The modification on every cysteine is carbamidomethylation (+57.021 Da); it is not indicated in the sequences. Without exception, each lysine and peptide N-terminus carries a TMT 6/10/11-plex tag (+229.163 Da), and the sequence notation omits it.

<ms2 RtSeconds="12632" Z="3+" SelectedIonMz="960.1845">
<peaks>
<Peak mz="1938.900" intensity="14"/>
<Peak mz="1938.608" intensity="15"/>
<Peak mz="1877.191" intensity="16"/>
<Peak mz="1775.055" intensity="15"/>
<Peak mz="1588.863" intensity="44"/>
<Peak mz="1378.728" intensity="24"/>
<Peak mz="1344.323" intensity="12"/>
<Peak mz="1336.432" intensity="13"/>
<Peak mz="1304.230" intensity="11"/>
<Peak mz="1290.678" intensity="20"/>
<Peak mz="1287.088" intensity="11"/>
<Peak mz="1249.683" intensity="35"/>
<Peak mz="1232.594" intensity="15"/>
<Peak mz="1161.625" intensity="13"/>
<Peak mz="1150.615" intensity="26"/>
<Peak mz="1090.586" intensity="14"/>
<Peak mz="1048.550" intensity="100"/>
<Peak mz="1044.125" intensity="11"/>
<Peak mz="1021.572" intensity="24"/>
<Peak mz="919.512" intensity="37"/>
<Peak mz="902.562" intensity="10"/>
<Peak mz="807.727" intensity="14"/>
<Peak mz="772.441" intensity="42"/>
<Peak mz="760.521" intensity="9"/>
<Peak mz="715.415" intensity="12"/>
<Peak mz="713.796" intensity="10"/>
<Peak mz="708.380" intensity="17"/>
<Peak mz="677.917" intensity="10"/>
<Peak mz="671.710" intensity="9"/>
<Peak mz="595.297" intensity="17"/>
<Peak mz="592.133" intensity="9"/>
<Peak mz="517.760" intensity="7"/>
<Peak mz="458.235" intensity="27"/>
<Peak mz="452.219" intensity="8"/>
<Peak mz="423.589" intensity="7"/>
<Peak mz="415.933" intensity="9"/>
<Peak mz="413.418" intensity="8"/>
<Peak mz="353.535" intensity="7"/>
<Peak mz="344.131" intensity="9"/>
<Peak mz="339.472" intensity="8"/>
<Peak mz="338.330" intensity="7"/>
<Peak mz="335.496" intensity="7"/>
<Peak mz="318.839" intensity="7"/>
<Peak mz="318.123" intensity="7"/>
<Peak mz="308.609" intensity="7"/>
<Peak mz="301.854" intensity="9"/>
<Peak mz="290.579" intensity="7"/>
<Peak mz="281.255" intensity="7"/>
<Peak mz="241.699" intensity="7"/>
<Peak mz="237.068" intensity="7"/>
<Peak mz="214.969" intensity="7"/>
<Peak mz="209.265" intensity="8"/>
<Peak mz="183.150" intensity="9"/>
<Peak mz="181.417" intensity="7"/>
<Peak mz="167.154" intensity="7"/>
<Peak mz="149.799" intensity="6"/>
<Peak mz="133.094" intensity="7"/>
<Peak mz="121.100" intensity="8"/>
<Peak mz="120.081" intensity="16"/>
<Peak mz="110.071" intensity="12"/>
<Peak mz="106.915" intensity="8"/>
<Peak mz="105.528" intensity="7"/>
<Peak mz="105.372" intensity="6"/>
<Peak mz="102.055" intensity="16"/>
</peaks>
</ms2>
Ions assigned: 102.055 -> Imm-E | 110.071 -> Imm-H | 120.081 -> Imm-F | 458.235 -> y(4) | 595.297 -> y(5) | 708.380 -> y(6) | 715.415 -> b(5) | 772.441 -> b(6) | 919.512 -> b(7) | 1021.572 -> y(9) | 1048.550 -> b(8) | 1150.615 -> y(10) | 1161.625 -> b(9) | 1249.683 -> y(11) | 1290.678 -> b(10) | 1378.728 -> y(12) | 1588.863 -> y(14)
Best match: IVASDGFEIEPIEVESLIIHPGER - 95%
PTMs: only the fixed ones
Elemental formula: C127[13C]4H209N30[15N]O41
Matched intensity: 53%
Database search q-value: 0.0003
Precursor neutral mass: 2877.532 Da
Order not fixed by the main ion series: I1-D5, P11-I12, S16-I18, P21-R24

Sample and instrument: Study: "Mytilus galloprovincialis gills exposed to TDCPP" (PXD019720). The sample was obtained from Mytilus galloprovincialis. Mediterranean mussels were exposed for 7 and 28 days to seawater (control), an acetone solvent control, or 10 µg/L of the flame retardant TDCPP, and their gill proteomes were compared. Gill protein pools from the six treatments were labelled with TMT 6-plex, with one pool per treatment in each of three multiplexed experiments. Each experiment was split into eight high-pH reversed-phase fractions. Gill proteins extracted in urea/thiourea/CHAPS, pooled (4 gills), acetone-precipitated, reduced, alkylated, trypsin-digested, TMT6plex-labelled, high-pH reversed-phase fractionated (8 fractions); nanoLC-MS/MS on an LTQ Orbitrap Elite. Sample details: run type: fraction series; material: gills; mixed conditions: control, solvent control (acetone) and TDCPP 10 µg/L at 7 and 28 days; extract: high pH reversed-phase peptide fraction; fraction: fraction 4. Protease for the digest: trypsin. Data were collected on LTQ Orbitrap Elite.